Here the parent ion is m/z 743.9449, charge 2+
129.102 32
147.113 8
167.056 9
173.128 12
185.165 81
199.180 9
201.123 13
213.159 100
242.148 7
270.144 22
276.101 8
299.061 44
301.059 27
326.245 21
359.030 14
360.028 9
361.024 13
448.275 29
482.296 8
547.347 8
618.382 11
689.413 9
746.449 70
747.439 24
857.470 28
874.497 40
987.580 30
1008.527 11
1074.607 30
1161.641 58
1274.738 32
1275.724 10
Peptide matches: {"VLLSSLQGAAVTSIK": "high, 99%"}
Chemical formula: C66H119N17O21 | Theoretical neutral mass: 1485.8766 Da | Mass error: -0.9 ppm
Peaks accounted for: 129.10 -> y(1)-H2O; 147.11 -> y(1); 173.13 -> int LS-CO; 185.17 -> a(2); 201.12 -> int LS; 213.16 -> b(2); 242.15 -> int LQ; 326.25 -> b(3); 448.28 -> y(4); 482.30 -> b(5)-H2O; 547.35 -> y(5); 618.38 -> y(6); 689.41 -> y(7); 746.45 -> y(8); 857.47 -> y(9)-NH3; 874.50 -> y(9); 987.58 -> y(10); 1074.61 -> y(11); 1161.64 -> y(12); 1274.74 -> y(13)

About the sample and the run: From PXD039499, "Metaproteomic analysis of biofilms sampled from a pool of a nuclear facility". Recorded for this sample: organism: biofilm bacterial community (Sphingomonas, Caulobacter, Acidovorax); material: biofilm scraped from pool wall; setting: storage pool for radioactive materials in a nuclear facility. Cleavage enzyme: trypsin. The data come from Q Exactive HF.